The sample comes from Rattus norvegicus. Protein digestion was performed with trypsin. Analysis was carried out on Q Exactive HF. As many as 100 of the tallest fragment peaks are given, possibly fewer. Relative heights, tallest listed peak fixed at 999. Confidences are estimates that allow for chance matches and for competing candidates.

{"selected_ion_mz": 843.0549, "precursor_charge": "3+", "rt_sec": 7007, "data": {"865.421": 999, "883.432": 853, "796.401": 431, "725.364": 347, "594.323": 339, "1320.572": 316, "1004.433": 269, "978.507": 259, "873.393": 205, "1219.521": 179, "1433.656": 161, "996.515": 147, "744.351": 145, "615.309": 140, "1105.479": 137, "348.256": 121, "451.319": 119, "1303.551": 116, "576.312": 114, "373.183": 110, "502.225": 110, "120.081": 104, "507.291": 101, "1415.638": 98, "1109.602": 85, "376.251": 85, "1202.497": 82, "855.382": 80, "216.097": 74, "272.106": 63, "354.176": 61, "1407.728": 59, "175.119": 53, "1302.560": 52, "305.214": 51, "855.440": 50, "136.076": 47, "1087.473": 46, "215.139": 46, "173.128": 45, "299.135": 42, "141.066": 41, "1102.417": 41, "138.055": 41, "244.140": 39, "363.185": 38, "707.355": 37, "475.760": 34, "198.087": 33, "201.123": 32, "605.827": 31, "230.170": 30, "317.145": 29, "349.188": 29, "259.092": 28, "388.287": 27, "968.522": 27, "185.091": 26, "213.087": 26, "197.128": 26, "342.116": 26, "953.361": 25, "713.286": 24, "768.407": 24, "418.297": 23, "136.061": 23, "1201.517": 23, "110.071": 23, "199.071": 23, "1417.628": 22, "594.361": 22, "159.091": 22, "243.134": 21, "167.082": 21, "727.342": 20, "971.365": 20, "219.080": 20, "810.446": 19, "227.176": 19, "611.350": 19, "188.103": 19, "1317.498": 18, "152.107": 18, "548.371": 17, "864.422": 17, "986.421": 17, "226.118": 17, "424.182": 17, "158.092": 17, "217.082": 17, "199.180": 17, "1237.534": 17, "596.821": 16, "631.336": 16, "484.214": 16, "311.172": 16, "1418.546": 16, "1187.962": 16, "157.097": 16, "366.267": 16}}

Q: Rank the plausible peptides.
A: {"[TMTpro]-AMSMASILTNTMEELEES[Phospho]R": "firm"}

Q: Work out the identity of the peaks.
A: y1 at 175.119 | y2 at 342.116 | y5 at 713.286 | y7 at 971.365 | y8 at 1102.417 | y10 at 1317.498 | y11 at 1418.546 | b1 at 376.251 | b2 at 507.291 | b3 at 594.323 | b4 at 725.364 | b5 at 796.401 | b6 at 883.432 | b7 at 996.515 | b8 at 1109.602 | y1-17 at 158.092 | y2-98 at 244.140 | y3-98 at 373.183 | y4-98 at 502.225 | y5-98 at 615.309 | y6-98 at 744.351 | y7-98 at 873.393 | y7-18 at 953.361 | y8-98 at 1004.433 | y9-98 at 1105.479 | y10-98 at 1219.521 | y11-98 at 1320.572 | y12-98 at 1433.656 | b3-18 at 576.312 | b4-18 at 707.355 | b6-18 at 865.421 | b7-18 at 978.507 | b11-18 at 1407.728 | a1 at 348.256 | a5 at 768.407 | a6 at 855.440 | a7 at 968.522 | internal SI-28 at 173.128 | internal TN-28 at 188.103 | internal LT-18 at 197.128 | internal TN-18 at 198.087 | internal IL-28 at 199.180 | internal SI at 201.123 | internal LT at 215.139 | internal TN at 216.097 | internal MS at 219.080 | internal IL at 227.176 | internal EL at 243.134 | internal EE at 259.092 | internal TNT-18 at 299.135 | internal TNT at 317.145 | whole tag at 305.214